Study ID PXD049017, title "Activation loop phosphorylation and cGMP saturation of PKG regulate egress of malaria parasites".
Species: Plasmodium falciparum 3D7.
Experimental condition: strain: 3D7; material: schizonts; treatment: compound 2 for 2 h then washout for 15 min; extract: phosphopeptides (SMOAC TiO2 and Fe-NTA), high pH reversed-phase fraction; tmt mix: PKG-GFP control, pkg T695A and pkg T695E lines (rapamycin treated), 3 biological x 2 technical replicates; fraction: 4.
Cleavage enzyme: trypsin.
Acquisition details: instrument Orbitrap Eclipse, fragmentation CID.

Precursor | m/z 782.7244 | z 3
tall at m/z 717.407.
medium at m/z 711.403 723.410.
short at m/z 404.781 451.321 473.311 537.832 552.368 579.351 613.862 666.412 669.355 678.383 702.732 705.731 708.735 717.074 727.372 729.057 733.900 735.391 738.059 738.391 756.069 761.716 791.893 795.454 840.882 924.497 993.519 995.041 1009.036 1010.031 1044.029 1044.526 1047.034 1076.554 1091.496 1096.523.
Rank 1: [TMTpro]-AK[TMTpro]HET[Phospho]S[Phospho]EENTK[TMTpro] 99%
Mods: a TMTpro tag on the N-terminus, a TMTpro tag on K2, phosphorylation on T5, phosphorylation on S6 and a TMTpro tag on K11; Elemental formula: C75[13C]21H161N19[15N]6O37P2; Error: +1.1 ppm; Bond coverage: 9 of 10; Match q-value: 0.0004; Protein's organism: Plasmodium falciparum; Precursor neutral mass: 2345.151 Da
Peak identities: b(2)^2 (404.781), y(1) (451.321), b(3)^2 (473.311), b(4)^2 (537.832), y(2) (552.368), b(5)-H3PO4^2 (579.351), y(3) (666.412), b(7)-H3PO4^2 (727.372), b(8)-H3PO4^2 (791.893), y(4) (795.454), b(8)^2 (840.882), y(5) (924.497), y(6)-H3PO4 (993.519), y(6) (1091.496)